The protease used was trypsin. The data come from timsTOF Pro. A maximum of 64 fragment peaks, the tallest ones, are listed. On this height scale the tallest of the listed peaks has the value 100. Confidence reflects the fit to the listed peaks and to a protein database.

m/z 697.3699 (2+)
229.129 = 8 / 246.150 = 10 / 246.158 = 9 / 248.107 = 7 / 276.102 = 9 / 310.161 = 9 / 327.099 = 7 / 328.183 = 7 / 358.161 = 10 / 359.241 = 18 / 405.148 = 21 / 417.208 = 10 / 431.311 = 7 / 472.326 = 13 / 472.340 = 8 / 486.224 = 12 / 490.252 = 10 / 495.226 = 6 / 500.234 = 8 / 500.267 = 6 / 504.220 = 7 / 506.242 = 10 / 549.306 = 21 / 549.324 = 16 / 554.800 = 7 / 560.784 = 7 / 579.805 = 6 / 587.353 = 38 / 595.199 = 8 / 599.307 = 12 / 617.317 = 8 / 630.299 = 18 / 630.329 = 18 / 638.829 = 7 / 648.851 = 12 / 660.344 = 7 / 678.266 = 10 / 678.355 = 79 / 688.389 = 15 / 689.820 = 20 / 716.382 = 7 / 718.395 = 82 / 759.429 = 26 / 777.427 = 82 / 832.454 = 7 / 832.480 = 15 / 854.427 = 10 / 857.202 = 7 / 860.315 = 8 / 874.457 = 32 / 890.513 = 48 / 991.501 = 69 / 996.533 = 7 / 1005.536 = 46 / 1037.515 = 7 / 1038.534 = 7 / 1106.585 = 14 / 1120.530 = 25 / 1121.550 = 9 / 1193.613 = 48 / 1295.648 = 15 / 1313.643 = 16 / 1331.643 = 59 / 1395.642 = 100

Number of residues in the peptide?
12 residues long.

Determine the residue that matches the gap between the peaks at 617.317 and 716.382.
The distance between the peaks is 99.065, which fits the residue mass of valine (V), 99.068.

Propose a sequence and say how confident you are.
VTSTDIVENIFR
Match probability: 99%

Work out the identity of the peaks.
486.224: b5-18
549.306: y4
599.307: b6-18
617.317: b6
638.829: y11-18^2+
660.344: y5-18
678.355: y5
688.389: a7
716.382: b7
777.427: y6
890.513: y7
1005.536: y8
1106.585: y9
1193.613: y10
Probable second peptide in the scan: M[Oxidation]GAEC[Carbamidomethyl]IMDLLAR (2+, m/z 698.32): y2 246.158, b3 276.102, y3 359.241, y4 472.326, y5 587.353, y6 718.395, y8 991.501